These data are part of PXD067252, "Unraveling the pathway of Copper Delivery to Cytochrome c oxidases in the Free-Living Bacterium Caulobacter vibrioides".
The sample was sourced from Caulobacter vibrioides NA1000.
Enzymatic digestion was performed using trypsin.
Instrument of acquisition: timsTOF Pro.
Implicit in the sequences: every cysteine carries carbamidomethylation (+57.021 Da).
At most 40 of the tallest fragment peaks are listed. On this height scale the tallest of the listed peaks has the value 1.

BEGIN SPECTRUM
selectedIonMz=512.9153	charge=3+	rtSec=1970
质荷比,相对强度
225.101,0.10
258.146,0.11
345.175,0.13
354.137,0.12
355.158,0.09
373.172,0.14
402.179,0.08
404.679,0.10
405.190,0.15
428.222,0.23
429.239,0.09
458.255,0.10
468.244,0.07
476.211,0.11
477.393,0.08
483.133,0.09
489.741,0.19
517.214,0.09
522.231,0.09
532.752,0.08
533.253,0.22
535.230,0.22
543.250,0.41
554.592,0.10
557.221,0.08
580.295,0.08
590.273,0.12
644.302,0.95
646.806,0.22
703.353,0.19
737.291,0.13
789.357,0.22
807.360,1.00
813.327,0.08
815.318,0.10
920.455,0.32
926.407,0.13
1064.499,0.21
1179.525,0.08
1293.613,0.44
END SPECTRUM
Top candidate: MLLDSGLYTDHSGK - 0.99
Modifications: none
Molecular formula: C66H105N17O23S
Calculated monoisotopic mass: 1535.7290 Da
Precursor mass error: -3.2 ppm
Taxon: Caulobacter vibrioides
Precursor neutral mass: 1535.724 Da
Peak labels: 807.360: y7 | 644.302: y6 | 543.250: y5 | 920.455: y8 | 428.222: y4 | 646.806: y12(2+) | 789.357: y7-18 | 1064.499: y10 | 703.353: y13(2+) | 373.172: int. LDSG | 590.273: y11(2+) | 354.137: int. TDH | 258.146: int. SGL | 1179.525: y11 | 532.752: y10(2+)